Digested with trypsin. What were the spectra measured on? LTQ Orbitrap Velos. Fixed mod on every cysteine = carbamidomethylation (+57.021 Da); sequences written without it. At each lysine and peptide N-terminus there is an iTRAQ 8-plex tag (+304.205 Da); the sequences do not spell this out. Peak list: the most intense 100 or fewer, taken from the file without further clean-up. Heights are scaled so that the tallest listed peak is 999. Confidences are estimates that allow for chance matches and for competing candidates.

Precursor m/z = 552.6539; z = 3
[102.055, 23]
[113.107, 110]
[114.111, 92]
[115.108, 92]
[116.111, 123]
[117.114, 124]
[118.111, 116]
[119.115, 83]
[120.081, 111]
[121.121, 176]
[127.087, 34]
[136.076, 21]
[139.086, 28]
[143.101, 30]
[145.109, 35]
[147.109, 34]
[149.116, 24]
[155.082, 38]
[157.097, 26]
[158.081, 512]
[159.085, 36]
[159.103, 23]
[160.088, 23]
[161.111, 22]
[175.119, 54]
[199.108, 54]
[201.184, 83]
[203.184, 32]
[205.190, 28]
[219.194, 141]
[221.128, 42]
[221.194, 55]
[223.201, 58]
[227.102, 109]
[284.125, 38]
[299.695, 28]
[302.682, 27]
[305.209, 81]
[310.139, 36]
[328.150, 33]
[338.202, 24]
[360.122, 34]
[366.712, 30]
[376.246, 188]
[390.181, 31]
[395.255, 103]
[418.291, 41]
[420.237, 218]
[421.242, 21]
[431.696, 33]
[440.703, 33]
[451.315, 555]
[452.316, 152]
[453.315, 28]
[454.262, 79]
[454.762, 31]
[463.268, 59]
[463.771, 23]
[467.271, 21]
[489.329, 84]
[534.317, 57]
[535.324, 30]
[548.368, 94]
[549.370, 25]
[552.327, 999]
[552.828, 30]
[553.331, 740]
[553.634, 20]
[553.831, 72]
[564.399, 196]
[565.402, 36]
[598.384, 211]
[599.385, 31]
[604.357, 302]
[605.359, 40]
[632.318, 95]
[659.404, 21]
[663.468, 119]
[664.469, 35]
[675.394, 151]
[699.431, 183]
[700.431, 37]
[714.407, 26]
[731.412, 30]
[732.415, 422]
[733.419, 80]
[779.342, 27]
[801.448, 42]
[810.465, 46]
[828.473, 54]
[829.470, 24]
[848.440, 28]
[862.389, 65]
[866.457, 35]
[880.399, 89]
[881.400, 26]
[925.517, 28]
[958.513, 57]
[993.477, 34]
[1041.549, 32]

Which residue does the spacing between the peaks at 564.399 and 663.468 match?
The separation is 99.069, consistent with valine (V) at residue mass 99.068.

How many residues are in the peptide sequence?
9 residues.

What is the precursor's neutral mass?
1654.940 Da, the result of (m/z minus 1.00728) times 3.

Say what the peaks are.
  451.32 y1
  420.24 b1
  564.40 y2
  121.12 reporter ion
  452.32 y1 iso1
  117.11 reporter ion
  116.11 reporter ion
  663.47 y3
  118.11 reporter ion
  113.11 reporter ion
  632.32 b3
  115.11 reporter ion
  114.11 reporter ion
  880.40 b5
  119.12 reporter ion
  305.21 cleaved tag
  862.39 b5-H2O
  828.47 precursor++
  565.40 y2 iso1
  664.47 y3 iso1
  360.12 PDM(+15.99) internal
  993.48 b6
  453.32 y1 iso2
  779.34 b4
  881.40 b5 iso1
  421.24 b1 iso1

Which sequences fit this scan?
DPDM(+15.99)TLVIK (very strong)

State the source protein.
Uncharacterized protein (PTTT1_LOCUS9026, A0A8J9S419), residues 395 to 403.

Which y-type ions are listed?
y1, y2 and y3.

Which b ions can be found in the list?
b1, b3, b4, b5 and b6.

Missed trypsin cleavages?
No, none.